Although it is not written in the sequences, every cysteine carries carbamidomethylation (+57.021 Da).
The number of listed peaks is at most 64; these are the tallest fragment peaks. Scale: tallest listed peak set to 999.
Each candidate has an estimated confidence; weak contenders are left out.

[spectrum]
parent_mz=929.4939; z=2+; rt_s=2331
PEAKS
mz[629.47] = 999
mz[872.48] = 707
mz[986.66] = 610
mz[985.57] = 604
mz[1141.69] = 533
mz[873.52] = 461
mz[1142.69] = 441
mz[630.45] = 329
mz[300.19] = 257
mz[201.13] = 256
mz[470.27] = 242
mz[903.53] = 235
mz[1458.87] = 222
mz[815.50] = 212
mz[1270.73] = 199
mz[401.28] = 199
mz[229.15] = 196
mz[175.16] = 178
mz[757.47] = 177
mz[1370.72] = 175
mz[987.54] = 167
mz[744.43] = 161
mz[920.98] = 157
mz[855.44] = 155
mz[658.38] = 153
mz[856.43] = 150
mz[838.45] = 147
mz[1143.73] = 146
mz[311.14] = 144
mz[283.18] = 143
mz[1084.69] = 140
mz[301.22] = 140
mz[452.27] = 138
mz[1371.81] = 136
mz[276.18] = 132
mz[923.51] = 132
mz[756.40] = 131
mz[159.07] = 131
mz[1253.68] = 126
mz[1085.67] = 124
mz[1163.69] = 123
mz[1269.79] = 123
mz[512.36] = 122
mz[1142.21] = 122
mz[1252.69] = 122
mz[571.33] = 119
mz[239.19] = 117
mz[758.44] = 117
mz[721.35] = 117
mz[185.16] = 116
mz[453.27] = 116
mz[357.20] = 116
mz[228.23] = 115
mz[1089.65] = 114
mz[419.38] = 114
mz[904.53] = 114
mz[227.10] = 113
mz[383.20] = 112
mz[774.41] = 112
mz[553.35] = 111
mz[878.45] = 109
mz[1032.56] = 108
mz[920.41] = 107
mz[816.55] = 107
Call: DIATSTQGVIGADPILMR
Match probability: 0.99
Formula: C79H136N22O27S | Mass error: +3.6 ppm | Intensity explained: 58% | Cleavages seen: 14 of 17 | Protein match: Cation diffusion facilitator family transporter (Nmar_0332, A9A444) | Protein positions: 216-233 | Observed mass: 1856.973 Da | Residues whose order the peaks leave open: D1-I2, P14-I15, L16-M17
Assignments: {"175.16": "y1", "201.13": "a2", "229.15": "b2", "300.19": "b3", "383.20": "b4-H2O", "401.28": "b4", "419.38": "y3", "470.27": "b5-H2O", "571.33": "b6-H2O", "629.47": "y5", "630.45": "y5 13C", "744.43": "y6", "756.40": "b8-H2O", "757.47": "b8-NH3", "774.41": "b8", "815.50": "y7", "816.55": "y7 13C", "855.44": "b9-H2O or y8-NH3", "872.48": "y8", "920.41": "prec-H2O 2+", "985.57": "y9", "986.66": "b10", "987.54": "b10 13C", "1084.69": "y10", "1141.69": "y11", "1252.69": "y12-NH3", "1269.79": "y12", "1370.72": "y13", "1371.81": "y13 13C"}

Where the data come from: The sample under study is from Nitrosopumilus maritimus SCM1. Experimental condition: strain: SCM1; material: whole cells; medium: trace metal clean medium with 1 mM ammonia. The sample was digested using trypsin. The instrument was Orbitrap Fusion. Fragments were measured at unit resolution, so match them within 0.5 m/z.